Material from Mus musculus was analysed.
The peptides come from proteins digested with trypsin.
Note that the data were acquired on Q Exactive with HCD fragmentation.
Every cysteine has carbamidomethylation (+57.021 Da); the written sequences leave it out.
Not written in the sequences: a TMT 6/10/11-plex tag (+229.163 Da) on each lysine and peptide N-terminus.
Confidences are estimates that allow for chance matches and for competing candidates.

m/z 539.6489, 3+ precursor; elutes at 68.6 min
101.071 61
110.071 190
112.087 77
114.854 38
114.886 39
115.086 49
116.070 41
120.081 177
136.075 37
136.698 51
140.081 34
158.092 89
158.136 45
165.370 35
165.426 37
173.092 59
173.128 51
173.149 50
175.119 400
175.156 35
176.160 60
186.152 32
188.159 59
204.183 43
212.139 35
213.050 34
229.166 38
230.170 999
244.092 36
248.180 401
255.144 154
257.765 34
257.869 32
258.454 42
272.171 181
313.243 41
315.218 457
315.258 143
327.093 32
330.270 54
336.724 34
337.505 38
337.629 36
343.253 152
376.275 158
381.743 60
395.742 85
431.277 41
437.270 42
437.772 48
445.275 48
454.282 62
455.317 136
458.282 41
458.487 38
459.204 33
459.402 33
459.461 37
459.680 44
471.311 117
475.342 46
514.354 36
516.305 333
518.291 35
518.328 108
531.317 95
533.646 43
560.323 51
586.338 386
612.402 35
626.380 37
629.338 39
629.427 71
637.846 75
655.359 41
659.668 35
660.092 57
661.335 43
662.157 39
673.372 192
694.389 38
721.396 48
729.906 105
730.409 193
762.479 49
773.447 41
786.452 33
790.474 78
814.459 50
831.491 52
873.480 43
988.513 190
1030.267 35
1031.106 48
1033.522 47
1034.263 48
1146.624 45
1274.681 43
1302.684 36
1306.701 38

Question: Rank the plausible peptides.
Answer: IQDSLSDKPR (confident)

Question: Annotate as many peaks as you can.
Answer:
175.12 y1
272.17 y2
629.43 y3
315.22 y3(2+)
831.49 y5
516.31 y7(2+)
1146.62 y8
1274.68 y9
637.85 y9(2+)
343.25 b1
471.31 b2
586.34 b3
673.37 b4
786.45 b5
873.48 b6
988.51 b7
158.09 y1-NH3
255.14 y2-NH3
612.40 y3-NH3
814.46 y5-NH3
629.34 y9-NH3(2+)
454.28 b2-NH3
655.36 b4-H2O
315.26 a1
533.65 parent-H2O(3+)
560.32 SDK internal
101.07 Q immonium
112.09 R-NH3 immonium
230.17 cleaved tag